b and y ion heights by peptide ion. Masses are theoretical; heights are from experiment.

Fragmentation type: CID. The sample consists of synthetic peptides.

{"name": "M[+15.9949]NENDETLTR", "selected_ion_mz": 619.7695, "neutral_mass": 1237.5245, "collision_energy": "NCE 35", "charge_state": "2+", "peaks": [[175.119,32,"y1"],[262.086,332,"b2"],[276.167,426,"y2"],[310.174,45,"y5^2+"],[389.251,386,"y3"],[391.128,369,"b3"],[424.709,18,"y7^2+"],[489.230,47,"y8^2+"],[490.298,682,"y4"],[505.171,168,"b4"],[546.252,8,"y9^2+"],[620.198,2,"b5"],[734.368,438,"y6"],[749.241,147,"b6"],[848.411,999,"y7"],[850.288,133,"b7"],[963.372,65,"b8"],[977.453,651,"y8"],[1064.420,94,"b9"],[1091.496,91,"y9"]]}

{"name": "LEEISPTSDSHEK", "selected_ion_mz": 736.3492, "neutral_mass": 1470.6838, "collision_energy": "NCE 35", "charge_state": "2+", "peaks": [[243.134,125,"b2"],[276.155,15,"y2"],[372.177,262,"b3"],[402.180,2,"y7^2+"],[413.214,18,"y3"],[450.707,33,"y8^2+"],[485.261,96,"b4"],[494.223,39,"y9^2+"],[500.246,73,"y4"],[550.765,13,"y10^2+"],[572.293,93,"b5"],[615.273,251,"y5"],[615.286,251,"y11^2+"],[663.296,2,"b12^2+"],[669.345,8,"b6"],[679.807,59,"y12^2+"],[702.305,60,"y6"],[770.393,9,"b7"],[803.353,41,"y7"],[857.425,7,"b8"],[900.406,999,"y8"],[972.452,24,"b9"],[987.438,881,"y9"],[1059.484,5,"b10"],[1100.522,184,"y10"],[1196.543,29,"b11"],[1229.564,101,"y11"],[1325.586,26,"b12"],[1358.607,2,"y12"]]}

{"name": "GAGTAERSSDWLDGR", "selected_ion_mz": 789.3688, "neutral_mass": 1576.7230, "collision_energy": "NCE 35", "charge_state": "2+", "peaks": [[232.140,145,"y2"],[287.135,4,"b4"],[322.162,1,"b7^2+"],[347.167,18,"y3"],[358.172,5,"b5"],[409.194,1,"b9^2+"],[460.251,14,"y4"],[468.215,2,"y8^2+"],[487.215,3,"b6"],[546.265,101,"y9^2+"],[610.786,6,"y10^2+"],[616.289,8,"b12^2+"],[643.316,39,"b7"],[646.305,861,"y11^2+"],[646.331,861,"y5"],[673.802,5,"b13^2+"],[696.829,7,"y12^2+"],[702.313,10,"b14^2+"],[725.339,40,"y13^2+"],[730.348,10,"b8"],[761.358,31,"y6"],[817.380,10,"b9"],[848.390,28,"y7"],[932.407,999,"b10"],[935.422,75,"y8"],[1091.523,9,"y9"],[1118.486,30,"b11"],[1220.565,3,"y10"],[1231.570,42,"b12"],[1291.603,1,"y11"],[1346.597,633,"b13"],[1403.619,31,"b14"],[1449.672,1,"y13"]]}

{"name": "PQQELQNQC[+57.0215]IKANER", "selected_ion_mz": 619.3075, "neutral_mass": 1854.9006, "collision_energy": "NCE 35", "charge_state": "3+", "peaks": [[175.119,9,"y1"],[226.119,131,"b2"],[245.124,4,"y4^2+"],[304.162,8,"y2"],[309.172,15,"y5^2+"],[354.177,66,"b3"],[365.714,7,"y6^2+"],[418.204,35,"y3"],[445.729,45,"y7^2+"],[483.220,82,"b4"],[489.242,108,"y4"],[509.759,18,"y8^2+"],[566.780,135,"y9^2+"],[596.304,64,"b5"],[630.809,91,"y10^2+"],[684.340,4,"b11^2+"],[687.351,226,"y11^2+"],[719.859,5,"b12^2+"],[724.362,48,"b6"],[730.421,41,"y6"],[751.873,298,"y12^2+"],[776.880,10,"b13^2+"],[815.902,999,"y13^2+"],[838.405,18,"b7"],[841.402,76,"b14^2+"],[879.931,95,"y14^2+"],[890.451,38,"y7"],[966.464,15,"b8"],[1018.510,19,"y8"],[1126.495,8,"b9"],[1132.553,16,"y9"],[1239.579,7,"b10"],[1260.611,2,"y10"],[1367.674,1,"b11"],[1373.695,2,"y11"],[1438.711,2,"b12"],[1502.738,1,"y12"]]}

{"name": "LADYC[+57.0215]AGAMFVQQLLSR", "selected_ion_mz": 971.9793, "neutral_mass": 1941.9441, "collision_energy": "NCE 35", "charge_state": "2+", "peaks": [[300.155,56,"b3"],[375.235,170,"y3"],[463.219,30,"b4"],[488.319,342,"y4"],[561.310,38,"y9^2+"],[616.378,350,"y5"],[623.249,155,"b5"],[625.340,14,"y11^2+"],[660.858,13,"y12^2+"],[694.286,178,"b6"],[744.436,923,"y6"],[751.308,121,"b7"],[822.345,549,"b8"],[822.405,549,"y14^2+"],[843.505,629,"y7"],[879.919,58,"y15^2+"],[915.437,112,"y16^2+"],[953.386,492,"b9"],[990.573,999,"y8"],[1100.454,231,"b10"],[1121.614,944,"y9"],[1192.651,290,"y10"],[1199.522,478,"b11"],[1249.672,968,"y11"],[1320.709,557,"y12"],[1327.581,158,"b12"],[1455.640,222,"b13"],[1480.740,286,"y13"],[1568.724,200,"b14"],[1643.803,4,"y14"],[1681.808,219,"b15"],[1758.830,8,"y15"],[1768.840,77,"b16"]]}

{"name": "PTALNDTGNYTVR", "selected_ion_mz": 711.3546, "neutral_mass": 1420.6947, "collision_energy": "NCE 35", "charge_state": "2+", "peaks": [[199.108,1,"b2"],[270.145,117,"b3"],[274.187,32,"y2"],[355.185,127,"y6^2+"],[375.235,150,"y3"],[383.229,126,"b4"],[463.222,10,"y8^2+"],[497.272,80,"b5"],[520.244,13,"y9^2+"],[538.298,123,"y4"],[576.786,61,"y10^2+"],[612.299,315,"b6"],[612.304,315,"y11^2+"],[652.341,98,"y5"],[662.828,51,"y12^2+"],[770.368,14,"b8"],[810.410,680,"y7"],[884.411,21,"b9"],[925.437,501,"y8"],[1039.480,999,"y9"],[1047.474,29,"b10"],[1148.522,22,"b11"],[1152.564,310,"y10"],[1223.601,391,"y11"],[1247.590,26,"b12"],[1324.649,60,"y12"]]}

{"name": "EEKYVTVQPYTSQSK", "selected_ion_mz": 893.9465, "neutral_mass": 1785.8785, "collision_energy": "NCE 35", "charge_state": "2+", "peaks": [[259.092,1,"b2"],[362.203,8,"y3"],[387.187,25,"b3"],[425.221,1,"b7^2+"],[449.235,53,"y4"],[489.251,2,"b8^2+"],[550.251,170,"b4"],[550.283,170,"y5"],[619.309,1,"b10^2+"],[619.325,1,"y11^2+"],[649.319,181,"b5"],[669.832,4,"b11^2+"],[700.856,17,"y12^2+"],[713.346,25,"y6"],[713.348,25,"b12^2+"],[750.367,47,"b6"],[764.904,268,"y13^2+"],[777.378,7,"b13^2+"],[810.399,999,"y7"],[820.894,43,"b14^2+"],[829.425,178,"y14^2+"],[849.435,183,"b7"],[938.458,455,"y8"],[977.494,164,"b8"],[1037.526,275,"y9"],[1074.547,7,"b9"],[1138.574,928,"y10"],[1237.610,492,"b10"],[1237.642,492,"y11"],[1338.658,29,"b11"],[1400.706,290,"y12"],[1425.690,13,"b12"],[1528.801,5,"y13"],[1553.748,21,"b13"],[1640.780,9,"b14"]]}

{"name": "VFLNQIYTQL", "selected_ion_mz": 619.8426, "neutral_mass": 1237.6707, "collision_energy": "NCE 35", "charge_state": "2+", "peaks": [[247.144,71,"b2"],[260.160,134,"y2"],[360.228,77,"b3"],[361.208,355,"y3"],[474.271,92,"b4"],[524.271,968,"y4"],[602.330,829,"b5"],[637.356,337,"y5"],[715.414,999,"b6"],[765.414,88,"y6"],[878.477,484,"b7"],[879.457,326,"y7"],[979.525,139,"b8"],[992.541,27,"y8"],[1107.583,137,"b9"]]}

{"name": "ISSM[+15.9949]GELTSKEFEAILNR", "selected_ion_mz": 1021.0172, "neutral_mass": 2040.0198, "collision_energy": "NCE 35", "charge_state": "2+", "peaks": [[402.246,217,"y3"],[435.191,30,"b4"],[492.212,26,"b5"],[515.330,144,"y4"],[525.760,21,"b10^2+"],[560.311,57,"y9^2+"],[586.367,412,"y5"],[590.282,33,"b11^2+"],[621.255,67,"b6"],[654.351,18,"y11^2+"],[710.893,56,"y12^2+"],[715.410,201,"y6"],[728.337,35,"b13^2+"],[734.339,48,"b7"],[763.856,78,"b14^2+"],[775.415,77,"y13^2+"],[803.925,160,"y14^2+"],[820.398,138,"b15^2+"],[835.387,125,"b8"],[862.478,451,"y7"],[876.940,198,"b16^2+"],[877.443,278,"y15^2+"],[920.959,563,"y16^2+"],[922.419,136,"b9"],[933.961,133,"b17^2+"],[964.475,417,"y17^2+"],[991.521,999,"y8"],[1050.514,147,"b10"],[1119.616,387,"y9"],[1179.556,195,"b11"],[1206.648,596,"y10"],[1307.695,659,"y11"],[1326.625,85,"b12"],[1420.779,429,"y12"],[1455.667,143,"b13"],[1526.704,157,"b14"],[1549.822,52,"y13"],[1606.844,158,"y14"],[1639.788,139,"b15"],[1752.872,98,"b16"],[1753.879,7,"y15"],[1866.915,149,"b17"]]}

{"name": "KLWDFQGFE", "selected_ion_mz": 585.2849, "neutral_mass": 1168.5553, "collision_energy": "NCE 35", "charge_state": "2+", "peaks": [[242.186,91,"b2"],[272.150,2,"b4^2+"],[295.129,186,"y2"],[352.150,285,"y3"],[428.266,447,"b3"],[438.224,80,"b7^2+"],[480.209,315,"y4"],[511.758,787,"b8^2+"],[543.293,271,"b4"],[627.277,204,"y5"],[690.361,357,"b5"],[742.304,322,"y6"],[818.420,677,"b6"],[875.441,337,"b7"],[928.384,201,"y7"],[1022.509,999,"b8"],[1041.468,8,"y8"]]}

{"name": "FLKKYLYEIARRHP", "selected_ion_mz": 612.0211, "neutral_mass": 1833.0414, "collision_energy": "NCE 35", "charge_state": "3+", "peaks": [[195.131,5,"b3^2+"],[205.119,11,"y3^2+"],[253.130,30,"y2"],[259.178,8,"b4^2+"],[261.160,44,"b2"],[283.169,21,"y4^2+"],[375.230,106,"y6^2+"],[389.255,25,"b3"],[397.252,6,"b6^2+"],[409.231,18,"y3"],[439.751,52,"y7^2+"],[517.350,111,"b4"],[521.283,93,"y8^2+"],[543.305,58,"b8^2+"],[565.332,90,"y4"],[577.825,205,"y9^2+"],[599.847,352,"b9^2+"],[635.366,23,"b10^2+"],[636.369,16,"y5"],[659.357,688,"y10^2+"],[680.413,18,"b5"],[713.416,55,"b11^2+"],[723.404,559,"y11^2+"],[749.453,25,"y6"],[787.452,999,"y12^2+"],[791.467,109,"b12^2+"],[793.497,63,"b6"],[843.994,97,"y13^2+"],[859.996,176,"b13^2+"],[878.495,17,"y7"],[956.560,8,"b7"],[1041.559,2,"y8"],[1085.603,23,"b8"]]}

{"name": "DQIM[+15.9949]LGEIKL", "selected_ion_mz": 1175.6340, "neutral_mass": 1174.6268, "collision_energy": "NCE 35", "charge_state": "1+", "peaks": [[357.177,32,"b3"],[373.281,60,"y3"],[502.324,51,"y4"],[504.212,208,"b4"],[559.345,296,"y5"],[617.296,221,"b5"],[672.429,322,"y6"],[674.318,113,"b6"],[803.360,826,"b7"],[819.464,219,"y7"],[916.444,873,"b8"],[932.549,176,"y8"],[1044.539,512,"b9"],[1060.607,999,"y9"]]}

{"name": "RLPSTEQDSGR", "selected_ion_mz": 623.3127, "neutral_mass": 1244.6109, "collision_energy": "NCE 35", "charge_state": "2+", "peaks": [[175.119,11,"y1"],[232.140,9,"y2"],[270.192,45,"b2"],[278.166,2,"b5^2+"],[319.172,625,"y3"],[346.154,2,"y6^2+"],[406.717,4,"b7^2+"],[434.199,8,"y4"],[440.194,6,"y8^2+"],[454.277,12,"b4"],[464.230,4,"b8^2+"],[488.720,52,"y9^2+"],[507.746,6,"b9^2+"],[536.257,8,"b10^2+"],[545.262,33,"y10^2+"],[555.325,19,"b5"],[562.258,84,"y5"],[684.367,105,"b6"],[691.301,13,"y6"],[792.348,17,"y7"],[812.426,46,"b7"],[879.380,19,"y8"],[927.453,999,"b8"],[976.433,182,"y9"],[1014.485,24,"b9"],[1071.506,47,"b10"],[1089.517,94,"y10"]]}

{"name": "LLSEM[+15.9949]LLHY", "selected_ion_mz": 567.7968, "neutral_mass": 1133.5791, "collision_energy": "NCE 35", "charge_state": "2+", "peaks": [[182.081,153,"y1"],[227.175,150,"b2"],[273.158,6,"y4^2+"],[314.207,32,"b3"],[319.140,98,"y2"],[432.224,63,"y3"],[443.250,19,"b4"],[454.713,236,"y7^2+"],[477.260,999,"b8^2+"],[511.255,59,"y8^2+"],[545.308,298,"y4"],[590.285,20,"b5"],[692.344,68,"y5"],[703.370,35,"b6"],[816.454,61,"b7"],[821.386,54,"y6"],[908.418,675,"y7"],[953.512,204,"b8"],[1021.502,21,"y8"]]}